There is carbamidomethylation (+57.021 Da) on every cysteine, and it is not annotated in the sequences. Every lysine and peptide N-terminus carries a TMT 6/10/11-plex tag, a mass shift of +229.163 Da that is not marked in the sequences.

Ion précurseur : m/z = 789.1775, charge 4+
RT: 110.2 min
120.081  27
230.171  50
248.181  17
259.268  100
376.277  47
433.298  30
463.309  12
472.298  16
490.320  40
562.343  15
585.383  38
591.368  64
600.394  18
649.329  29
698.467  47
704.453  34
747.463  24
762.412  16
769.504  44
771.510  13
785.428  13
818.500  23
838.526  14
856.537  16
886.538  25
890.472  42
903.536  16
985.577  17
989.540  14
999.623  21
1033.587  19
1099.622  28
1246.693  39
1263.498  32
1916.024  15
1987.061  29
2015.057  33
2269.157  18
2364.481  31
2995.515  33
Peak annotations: y1 +K 376.277; y2 +N 490.320; y3 +T 591.368; y4 +L 704.453; b2 +IE 472.298; b3 +L 585.383; b4 +I 698.467; b5 +A 769.504; b6 +S 856.537; b7 +E 985.577; b8 +N 1099.622; b9 +F 1246.693; b6-H2O 838.526; b17-CH4SO 2015.057; immonium F 120.081; cleaved tag 230.171
Best candidate: IELIASENFVSEAVM(ox)EAQGSVLTNK (0.99)
Calculated monoisotopic mass: 3152.6681 Da
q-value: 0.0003
Taxon: Bacillus subtilis
Measured neutral mass: 3152.681 Da
Order not fixed by the main ion series: I1-E2, V10-V21

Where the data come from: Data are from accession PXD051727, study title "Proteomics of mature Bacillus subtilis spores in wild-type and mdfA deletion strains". The sample originates from Bacillus subtilis PY79. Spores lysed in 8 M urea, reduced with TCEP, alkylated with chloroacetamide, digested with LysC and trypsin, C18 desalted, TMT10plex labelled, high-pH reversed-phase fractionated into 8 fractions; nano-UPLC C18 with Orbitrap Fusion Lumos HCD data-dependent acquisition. Recorded for this sample: strain: PY79; material: mature spores; extract: high pH reversed-phase peptide fraction; fraction: 5. Protease: trypsin.